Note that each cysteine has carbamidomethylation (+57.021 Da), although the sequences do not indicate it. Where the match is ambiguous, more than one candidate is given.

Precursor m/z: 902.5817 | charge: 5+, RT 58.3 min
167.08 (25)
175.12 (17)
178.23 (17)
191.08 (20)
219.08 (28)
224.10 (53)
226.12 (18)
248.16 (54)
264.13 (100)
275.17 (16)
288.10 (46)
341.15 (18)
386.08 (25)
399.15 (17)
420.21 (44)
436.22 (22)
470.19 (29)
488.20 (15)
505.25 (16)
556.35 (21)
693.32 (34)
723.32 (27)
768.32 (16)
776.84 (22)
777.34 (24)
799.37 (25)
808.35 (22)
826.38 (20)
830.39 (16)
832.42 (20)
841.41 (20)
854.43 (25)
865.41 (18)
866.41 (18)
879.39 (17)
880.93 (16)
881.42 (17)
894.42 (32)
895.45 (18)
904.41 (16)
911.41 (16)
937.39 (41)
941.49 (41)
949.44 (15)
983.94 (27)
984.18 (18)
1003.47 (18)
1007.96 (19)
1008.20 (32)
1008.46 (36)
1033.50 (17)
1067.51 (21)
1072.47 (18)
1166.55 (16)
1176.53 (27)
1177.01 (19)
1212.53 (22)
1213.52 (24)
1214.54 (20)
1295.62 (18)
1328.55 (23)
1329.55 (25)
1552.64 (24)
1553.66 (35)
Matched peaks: 248.16: y2; 420.21: y4; 693.32: y6; 808.35: y7; 937.39: y8; 1212.53: y10; 1552.64: y13; 776.84: y13(2+); 219.08: b2; 386.08: b3; 768.32: y13-17(2+); 288.10: b3-98; 723.32: b8-98; 191.08: a2; 341.15: internal-PQD; 436.22: internal-PPPSG; 470.19: internal-EPQD; 777.34: y13(2+) iso1; 1553.66: y13 iso1
First choice: M(+15.99)AS(+79.97)PPPSGPPSAAHTPFHQS(+79.97)PVEEKSEPQDFQEDSWGDTK
Confidence in the match: tentative, 50%
Other contenders: M(+15.99)AS(+79.97)PPPSGPPSAAHT(+79.97)PFHQSPVEEKSEPQDFQEDSWGDTK, doubtful, 15%; M(+15.99)AS(+79.97)PPPSGPPSAAHTPFHQSPVEEKS(+79.97)EPQDFQEDSWGDTK, doubtful, 10%; M(+15.99)AS(+79.97)PPPSGPPS(+79.97)AAHTPFHQSPVEEKSEPQDFQEDSWGDTK, doubtful, 5%
From protein: Microtubule-associated protein 1A (Map1a, Q9QYR6); Position in protein: 989-1028

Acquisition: Organism of origin: Mus musculus. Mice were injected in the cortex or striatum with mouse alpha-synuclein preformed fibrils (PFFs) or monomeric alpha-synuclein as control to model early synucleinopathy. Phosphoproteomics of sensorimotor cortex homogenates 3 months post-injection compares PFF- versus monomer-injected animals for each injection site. enzyme=trypsin. Acquisition details: instrument Orbitrap Fusion Lumos, fragmentation HCD.